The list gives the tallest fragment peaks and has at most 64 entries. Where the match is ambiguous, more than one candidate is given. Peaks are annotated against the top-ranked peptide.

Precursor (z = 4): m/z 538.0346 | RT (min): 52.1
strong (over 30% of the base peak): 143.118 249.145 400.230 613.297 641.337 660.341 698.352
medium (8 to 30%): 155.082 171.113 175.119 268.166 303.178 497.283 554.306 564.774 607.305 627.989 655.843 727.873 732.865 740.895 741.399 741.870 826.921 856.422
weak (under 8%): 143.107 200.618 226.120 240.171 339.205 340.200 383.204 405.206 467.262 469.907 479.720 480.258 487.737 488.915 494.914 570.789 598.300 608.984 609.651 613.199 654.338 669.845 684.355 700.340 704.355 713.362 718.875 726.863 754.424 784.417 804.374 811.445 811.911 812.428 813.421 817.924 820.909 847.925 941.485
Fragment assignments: y1 (175.119), y3 (303.178), y4 (400.230), y4(2+) (200.618), y5 (497.283), y5(2+) (249.145), y6 (554.306), y7 (641.337), y8 (754.424), y9 (811.445), y15(2+) (700.340), y18(2+) (820.909), y19(2+) (856.422), y21(2+) (941.485), b2 (171.113), b3 (268.166), y4-17 (383.204), y5-17 (480.258), a2 (143.118), a3 (240.171), internal-PG (155.082), internal-PGA (226.120), internal-PGIA (339.205), internal-PGIAGA (467.262)
Hits:
1) GLPGIAGALGEPGPLGISGPPGAR plus a calcium ion in place of two protons (+37.947 Da), site not determined (probable)
Protein: Collagen alpha-2(I) chain (Col1a2, Q01149)
Residues: 889-912
Organism: Mus musculus
Precursor neutral mass: 2148.109 Da

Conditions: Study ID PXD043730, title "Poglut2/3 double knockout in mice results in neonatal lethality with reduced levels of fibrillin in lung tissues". The sample comes from Mus musculus. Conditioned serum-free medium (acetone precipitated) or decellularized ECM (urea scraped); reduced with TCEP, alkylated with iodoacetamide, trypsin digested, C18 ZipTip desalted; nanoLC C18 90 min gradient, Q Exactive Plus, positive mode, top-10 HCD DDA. The enzyme used for digestion was trypsin. Ions fragmented via HCD.